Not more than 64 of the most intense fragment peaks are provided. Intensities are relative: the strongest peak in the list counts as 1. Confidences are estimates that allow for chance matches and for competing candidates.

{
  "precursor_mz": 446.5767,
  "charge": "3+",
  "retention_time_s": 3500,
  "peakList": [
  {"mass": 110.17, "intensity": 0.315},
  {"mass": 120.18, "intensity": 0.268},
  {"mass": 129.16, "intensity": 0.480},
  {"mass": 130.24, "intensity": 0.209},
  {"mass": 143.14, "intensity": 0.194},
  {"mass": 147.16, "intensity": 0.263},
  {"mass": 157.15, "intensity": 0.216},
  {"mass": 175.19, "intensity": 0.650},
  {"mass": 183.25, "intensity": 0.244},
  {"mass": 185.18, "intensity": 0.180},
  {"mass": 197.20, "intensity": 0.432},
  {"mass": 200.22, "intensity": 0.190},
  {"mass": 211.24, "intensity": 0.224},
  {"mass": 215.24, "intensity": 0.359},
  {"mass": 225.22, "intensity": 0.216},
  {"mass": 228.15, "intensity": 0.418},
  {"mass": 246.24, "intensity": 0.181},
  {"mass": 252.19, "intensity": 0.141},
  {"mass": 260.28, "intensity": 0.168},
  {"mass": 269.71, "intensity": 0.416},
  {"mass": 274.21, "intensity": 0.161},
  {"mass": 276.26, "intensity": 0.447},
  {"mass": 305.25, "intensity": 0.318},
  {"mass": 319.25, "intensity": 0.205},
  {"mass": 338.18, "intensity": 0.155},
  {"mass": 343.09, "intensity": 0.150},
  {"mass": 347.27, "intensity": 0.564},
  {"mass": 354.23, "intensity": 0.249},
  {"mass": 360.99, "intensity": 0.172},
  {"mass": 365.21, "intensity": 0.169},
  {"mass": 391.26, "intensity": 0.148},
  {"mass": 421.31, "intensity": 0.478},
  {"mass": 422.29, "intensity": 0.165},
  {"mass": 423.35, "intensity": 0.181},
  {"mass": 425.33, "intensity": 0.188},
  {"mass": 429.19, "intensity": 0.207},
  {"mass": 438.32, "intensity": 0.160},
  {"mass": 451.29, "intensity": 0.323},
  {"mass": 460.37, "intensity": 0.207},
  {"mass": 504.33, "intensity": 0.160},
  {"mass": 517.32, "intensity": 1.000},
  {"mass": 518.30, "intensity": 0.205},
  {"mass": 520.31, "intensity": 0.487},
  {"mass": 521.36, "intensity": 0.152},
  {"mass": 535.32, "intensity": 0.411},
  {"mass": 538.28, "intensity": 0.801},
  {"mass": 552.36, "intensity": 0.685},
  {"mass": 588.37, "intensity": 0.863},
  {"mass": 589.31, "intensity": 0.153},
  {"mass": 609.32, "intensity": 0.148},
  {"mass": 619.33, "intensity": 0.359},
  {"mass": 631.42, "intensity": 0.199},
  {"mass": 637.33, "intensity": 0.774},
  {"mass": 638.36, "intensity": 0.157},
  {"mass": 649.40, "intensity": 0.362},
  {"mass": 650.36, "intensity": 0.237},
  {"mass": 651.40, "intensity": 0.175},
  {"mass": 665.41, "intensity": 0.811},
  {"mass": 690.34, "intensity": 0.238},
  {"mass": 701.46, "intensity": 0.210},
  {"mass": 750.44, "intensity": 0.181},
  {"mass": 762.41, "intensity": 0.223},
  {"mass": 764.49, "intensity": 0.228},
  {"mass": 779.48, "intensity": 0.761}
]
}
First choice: [Acetyl]-AATHDVLAGLTAR
Assignment confidence: high
Modified residues: acetylation on the N-terminus
Error: -1.2 ppm
Backbone bonds with an ion: 10 of 12
Observed mass: 1336.708 Da
Residues whose order the peaks leave open: A1-A2, T3-H4
Peak identities:
110.17  immonium H
157.15  a2 or y1-H2O
175.19  y1
185.18  b2
228.15  y2-H2O
246.24  y2
269.71  b5(2+)
319.25  b6(2+)
347.27  y3
423.35  b4
460.37  y4
517.32  y5
518.30  y5 13C
538.28  b5
588.37  y6
589.31  y6 13C
637.33  b6
638.36  b6 13C
701.46  y7
750.44  b7

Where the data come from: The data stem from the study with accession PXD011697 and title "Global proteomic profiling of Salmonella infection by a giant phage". The sample: organism: Salmonella enterica serovar Typhimurium; material: cells; medium: M9CA medium with glucose. The proteins were cleaved with trypsin. For these measurements the instrument was Orbitrap Fusion Lumos. MS2 resolution: low (0.5 m/z tolerance).